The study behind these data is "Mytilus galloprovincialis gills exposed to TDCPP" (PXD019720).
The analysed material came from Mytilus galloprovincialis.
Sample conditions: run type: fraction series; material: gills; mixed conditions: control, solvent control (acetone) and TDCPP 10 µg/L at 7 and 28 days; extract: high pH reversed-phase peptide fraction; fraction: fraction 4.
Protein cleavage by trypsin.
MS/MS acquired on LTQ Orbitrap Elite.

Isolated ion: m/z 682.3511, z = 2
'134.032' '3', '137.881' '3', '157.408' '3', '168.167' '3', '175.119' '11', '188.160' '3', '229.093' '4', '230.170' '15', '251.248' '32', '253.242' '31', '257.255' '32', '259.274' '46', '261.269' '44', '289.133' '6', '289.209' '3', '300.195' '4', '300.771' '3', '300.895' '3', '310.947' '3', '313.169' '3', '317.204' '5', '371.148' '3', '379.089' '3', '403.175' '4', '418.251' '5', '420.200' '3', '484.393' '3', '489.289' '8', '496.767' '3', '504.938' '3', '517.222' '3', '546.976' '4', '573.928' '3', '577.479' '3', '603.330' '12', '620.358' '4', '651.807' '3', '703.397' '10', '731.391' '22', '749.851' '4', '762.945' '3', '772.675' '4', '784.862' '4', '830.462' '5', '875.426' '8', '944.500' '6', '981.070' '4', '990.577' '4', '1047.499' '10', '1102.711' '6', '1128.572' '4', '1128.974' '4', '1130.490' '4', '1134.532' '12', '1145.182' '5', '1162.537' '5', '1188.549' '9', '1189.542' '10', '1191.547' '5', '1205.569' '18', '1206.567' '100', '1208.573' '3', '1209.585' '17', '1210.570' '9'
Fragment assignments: 175.119 (y1); 230.170 (tag ion); 289.133 (y2-NH3); 289.209 (a1); 317.204 (b1); 403.175 (y3-NH3); 418.251 (b2); 420.200 (y3); 489.289 (b3); 517.222 (y4-NH3); 603.330 (b4); 703.397 (a5); 731.391 (b5); 830.462 (b6); 875.426 (y7); 944.500 (b7); 1047.499 (y9)
Call: (tmt)-STANQVNNMR (99%)
Elemental formula: C51[13C]4H95N18[15N]O19S
Calculated mass: 1362.6877 Da
Precursor mass error: -0.0 ppm
Explained intensity: 22%
Cleavages seen: 8 of 9
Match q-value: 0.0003
From protein: Protein kinase C and casein kinase substrate in neurons protein (MGAL_10B024475, A0A8B6CA66)
Residues: 163-172
Protein's organism: Mytilus galloprovincialis